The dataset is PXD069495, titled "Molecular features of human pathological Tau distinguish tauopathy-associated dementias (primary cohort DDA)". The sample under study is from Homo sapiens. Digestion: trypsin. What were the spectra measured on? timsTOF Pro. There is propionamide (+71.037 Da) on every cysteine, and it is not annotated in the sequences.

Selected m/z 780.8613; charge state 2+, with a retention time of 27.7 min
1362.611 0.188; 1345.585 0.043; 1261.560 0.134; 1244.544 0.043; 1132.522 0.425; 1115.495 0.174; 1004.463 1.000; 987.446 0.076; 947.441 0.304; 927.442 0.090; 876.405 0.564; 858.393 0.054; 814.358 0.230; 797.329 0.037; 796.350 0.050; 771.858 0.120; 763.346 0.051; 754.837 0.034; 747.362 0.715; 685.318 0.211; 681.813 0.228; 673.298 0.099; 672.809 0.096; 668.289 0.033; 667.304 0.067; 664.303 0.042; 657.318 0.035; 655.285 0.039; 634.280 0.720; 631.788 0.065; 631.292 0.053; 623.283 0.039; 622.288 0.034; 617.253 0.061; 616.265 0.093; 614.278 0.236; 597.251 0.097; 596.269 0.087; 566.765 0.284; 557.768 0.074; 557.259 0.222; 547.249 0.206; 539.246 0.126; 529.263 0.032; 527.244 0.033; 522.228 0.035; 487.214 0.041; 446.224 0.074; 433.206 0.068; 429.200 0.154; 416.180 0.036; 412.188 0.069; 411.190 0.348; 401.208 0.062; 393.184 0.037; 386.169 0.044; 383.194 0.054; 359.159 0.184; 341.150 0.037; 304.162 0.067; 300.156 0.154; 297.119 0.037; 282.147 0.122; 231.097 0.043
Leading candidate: (fo)-AVTEQGAELSNEER 0.85
Mods: formylation on the N-terminus
Calculated mass: 1559.7063 Da
Share of listed intensity explained: 93%
Backbone bonds with an ion: 11 of 13
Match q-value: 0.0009
Source protein: 14-3-3 protein theta (YWHAQ, P27348)
Stretches of unproven order: A1-V2, E13-R14
Annotated peaks: 231.097 -> int(TE); 282.147 -> b3-H2O; 300.156 -> b3; 304.162 -> y2; 359.159 -> int(TEQ); 386.169 -> int(EQGA); 411.190 -> b4-H2O; 416.180 -> y3-NH3; 429.200 -> b4; 433.206 -> y3; 529.263 -> a5; 539.246 -> b5-H2O; 547.249 -> y4; 557.259 -> b5; 557.768 -> y10-H2O^2; 566.765 -> y10^2; 596.269 -> b6-H2O; 597.251 -> b6-NH3; 614.278 -> b6; 616.265 -> y5-H2O; 617.253 -> y5-NH3; 622.288 -> y11-H2O^2; 631.292 -> y11^2; 631.788 -> y11^2 iso1; 634.280 -> y5; 657.318 -> a7; 667.304 -> b7-H2O; 668.289 -> b7-NH3; 672.809 -> y12-H2O^2; 673.298 -> y12-NH3^2; 681.813 -> y12^2; 685.318 -> b7; 747.362 -> y6; 771.858 -> parent-H2O^2; 796.350 -> b8-H2O; 797.329 -> b8-NH3; 814.358 -> b8; 858.393 -> y7-H2O; 876.405 -> y7; 927.442 -> b9; 947.441 -> y8; 987.446 -> y9-NH3; 1004.463 -> y9; 1115.495 -> y10-NH3; 1132.522 -> y10; 1244.544 -> y11-NH3; 1261.560 -> y11; 1345.585 -> y12-NH3; 1362.611 -> y12